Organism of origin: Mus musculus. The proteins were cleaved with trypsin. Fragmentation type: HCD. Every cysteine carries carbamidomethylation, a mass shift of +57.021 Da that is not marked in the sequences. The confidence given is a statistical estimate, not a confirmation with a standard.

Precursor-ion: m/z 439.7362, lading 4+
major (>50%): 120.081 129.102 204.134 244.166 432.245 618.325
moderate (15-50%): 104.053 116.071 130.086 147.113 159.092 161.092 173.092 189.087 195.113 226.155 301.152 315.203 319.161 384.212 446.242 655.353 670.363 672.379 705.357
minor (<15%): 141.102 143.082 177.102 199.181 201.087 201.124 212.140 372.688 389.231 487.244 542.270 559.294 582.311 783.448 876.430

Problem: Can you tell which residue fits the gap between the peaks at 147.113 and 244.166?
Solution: The match is proline (P): gap 97.053, residue mass 97.053.

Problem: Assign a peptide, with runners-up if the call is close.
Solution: LAREGQKPPEGFMAPK
Match confidence: confident, 99%

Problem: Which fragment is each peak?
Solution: 104.053 is imm M, 120.081 is imm F, 129.102 is y1-H2O, 130.086 is y1-NH3, 147.113 is y1, 195.113 is int. PP, 226.155 is y2-H2O, 244.166 is y2, 315.203 is y3, 432.245 is b8-NH3(2+), 446.242 is y4, 487.244 is y9(2+), 582.311 is b11(2+), 655.353 is b6, 783.448 is b7, 876.430 is y8